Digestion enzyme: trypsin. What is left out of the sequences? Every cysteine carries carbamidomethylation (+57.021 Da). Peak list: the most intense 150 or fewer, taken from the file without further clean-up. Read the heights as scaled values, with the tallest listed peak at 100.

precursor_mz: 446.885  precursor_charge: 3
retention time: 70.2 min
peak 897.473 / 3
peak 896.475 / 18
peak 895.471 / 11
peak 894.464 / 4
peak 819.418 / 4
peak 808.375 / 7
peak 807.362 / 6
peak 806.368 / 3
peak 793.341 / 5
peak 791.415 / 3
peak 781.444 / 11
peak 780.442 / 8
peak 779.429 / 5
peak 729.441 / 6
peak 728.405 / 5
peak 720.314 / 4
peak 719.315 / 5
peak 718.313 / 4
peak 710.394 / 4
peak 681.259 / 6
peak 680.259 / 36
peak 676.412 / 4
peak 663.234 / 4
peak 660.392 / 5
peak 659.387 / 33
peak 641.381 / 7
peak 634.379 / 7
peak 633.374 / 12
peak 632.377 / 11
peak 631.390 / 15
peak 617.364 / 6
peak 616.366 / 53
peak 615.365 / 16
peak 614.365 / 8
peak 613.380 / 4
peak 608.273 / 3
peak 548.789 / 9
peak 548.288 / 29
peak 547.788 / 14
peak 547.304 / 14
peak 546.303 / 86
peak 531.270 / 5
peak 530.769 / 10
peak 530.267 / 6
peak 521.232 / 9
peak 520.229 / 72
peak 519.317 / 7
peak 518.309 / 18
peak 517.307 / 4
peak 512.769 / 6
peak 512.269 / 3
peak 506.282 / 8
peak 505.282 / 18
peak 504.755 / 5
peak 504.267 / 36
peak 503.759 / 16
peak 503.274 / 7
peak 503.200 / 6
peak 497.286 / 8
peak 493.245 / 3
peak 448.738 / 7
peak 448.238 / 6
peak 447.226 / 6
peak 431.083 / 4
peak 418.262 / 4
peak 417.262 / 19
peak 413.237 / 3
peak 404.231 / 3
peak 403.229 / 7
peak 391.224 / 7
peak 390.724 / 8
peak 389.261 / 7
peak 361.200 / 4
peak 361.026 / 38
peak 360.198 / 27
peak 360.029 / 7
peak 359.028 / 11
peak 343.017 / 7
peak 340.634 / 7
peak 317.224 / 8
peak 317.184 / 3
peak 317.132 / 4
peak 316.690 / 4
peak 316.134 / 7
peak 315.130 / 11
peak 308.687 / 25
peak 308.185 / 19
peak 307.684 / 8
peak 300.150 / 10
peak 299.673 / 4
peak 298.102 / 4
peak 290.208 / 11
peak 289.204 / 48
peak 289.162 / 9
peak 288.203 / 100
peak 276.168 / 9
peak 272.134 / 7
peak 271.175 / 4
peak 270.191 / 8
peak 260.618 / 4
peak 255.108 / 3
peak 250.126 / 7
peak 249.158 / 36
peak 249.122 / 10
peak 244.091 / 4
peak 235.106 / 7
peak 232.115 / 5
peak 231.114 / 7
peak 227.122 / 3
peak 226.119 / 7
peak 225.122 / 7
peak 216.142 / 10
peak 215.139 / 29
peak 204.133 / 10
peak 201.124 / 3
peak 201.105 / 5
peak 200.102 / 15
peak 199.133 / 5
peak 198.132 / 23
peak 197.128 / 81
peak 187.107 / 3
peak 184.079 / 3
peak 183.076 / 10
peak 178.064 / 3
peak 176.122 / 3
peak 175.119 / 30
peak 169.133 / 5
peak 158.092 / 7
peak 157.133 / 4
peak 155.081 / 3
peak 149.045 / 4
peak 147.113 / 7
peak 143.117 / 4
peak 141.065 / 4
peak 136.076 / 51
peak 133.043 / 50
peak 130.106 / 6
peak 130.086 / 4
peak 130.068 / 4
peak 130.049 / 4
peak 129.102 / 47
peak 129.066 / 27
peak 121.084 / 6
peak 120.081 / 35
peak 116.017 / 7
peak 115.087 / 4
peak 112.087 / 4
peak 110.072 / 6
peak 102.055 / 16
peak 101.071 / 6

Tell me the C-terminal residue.
Arginine, written R.

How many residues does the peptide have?
The peptide is 10 residues long.

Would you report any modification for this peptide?
No, none.

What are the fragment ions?
175.119: y1 +R
289.162: y2 +N
360.198: y3 +A
520.229: y4 +C
260.618: y4++
680.259: y5 +C
340.634: y5++
793.341: y6 +L
270.191: b2 +RL
417.262: b3 +F
546.303: b4 +E
659.387: b5 +L
819.418: b6 +C
158.092: y1-NH3
272.134: y2-NH3
503.200: y4-NH3
663.234: y5-NH3
641.381: b5-H2O
389.261: a3
518.309: a4
631.390: a5
102.055: imm(E)
112.087: imm(R-NH3)
120.081: imm(F)
133.043: imm(C(cam))
121.084: imm(F) isotope
176.122: y1 isotope
361.200: y3 isotope
418.262: b3 isotope
519.317: a4 isotope
521.232: y4 isotope
547.304: b4 isotope
660.392: b5 isotope
681.259: y5 isotope

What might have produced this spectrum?
RLFELCCANR
Estimated confidence: 99%
Alternative assignments: none in contention